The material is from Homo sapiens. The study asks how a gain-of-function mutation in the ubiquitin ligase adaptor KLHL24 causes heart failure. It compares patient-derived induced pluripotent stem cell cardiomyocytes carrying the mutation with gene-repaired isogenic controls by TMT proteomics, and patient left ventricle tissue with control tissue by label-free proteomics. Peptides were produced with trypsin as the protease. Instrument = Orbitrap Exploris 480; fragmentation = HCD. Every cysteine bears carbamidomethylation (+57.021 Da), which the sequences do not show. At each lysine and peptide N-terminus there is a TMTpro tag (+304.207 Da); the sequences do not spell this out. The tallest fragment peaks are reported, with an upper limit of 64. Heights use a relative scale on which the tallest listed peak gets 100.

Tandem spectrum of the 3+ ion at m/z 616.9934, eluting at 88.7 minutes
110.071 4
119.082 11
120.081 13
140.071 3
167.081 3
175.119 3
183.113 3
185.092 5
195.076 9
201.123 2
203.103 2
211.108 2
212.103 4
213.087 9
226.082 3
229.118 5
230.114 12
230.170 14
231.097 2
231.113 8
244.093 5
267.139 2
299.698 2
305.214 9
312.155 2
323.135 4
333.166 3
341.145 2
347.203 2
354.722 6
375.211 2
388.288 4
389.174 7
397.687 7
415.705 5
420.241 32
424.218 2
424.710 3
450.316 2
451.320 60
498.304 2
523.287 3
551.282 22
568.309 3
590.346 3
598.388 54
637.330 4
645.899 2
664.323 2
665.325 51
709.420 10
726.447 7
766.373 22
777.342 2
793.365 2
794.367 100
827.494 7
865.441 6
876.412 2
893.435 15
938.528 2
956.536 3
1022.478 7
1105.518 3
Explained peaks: imm(F) at 120.081; internal EV-CO at 201.123; internal ET-CO at 203.103; internal EV-H2O at 211.108; internal TQ-H2O at 212.103; internal ET-H2O at 213.087; internal NE-H2O at 226.082; internal EV at 229.118; internal TQ at 230.114; internal ET at 231.097; internal NE at 244.093; y2++ at 299.698; tag ion at 305.214; b1 at 420.241; y1 at 451.320; a2 at 523.287; b2 at 551.282; y2 at 598.388; a3 at 637.330; b3 at 665.325; y3-NH3 at 709.420; y3 at 726.447; a4 at 766.373; b4-NH3 at 777.342; b4 at 794.367; y4 at 827.494; a5 at 865.441; b5-NH3 at 876.412; b5 at 893.435; y5-H2O at 938.528; y5 at 956.536; b6 at 1022.478; b7-H2O at 1105.518
Best hit: DMNEVETQFK (0.99)
Chemical formula: C68[13C]14H131N15[15N]4O26S
Precursor error: -0.0 ppm
Bond coverage: 9 of 9
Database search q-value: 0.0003
Order not shown by the fragments: none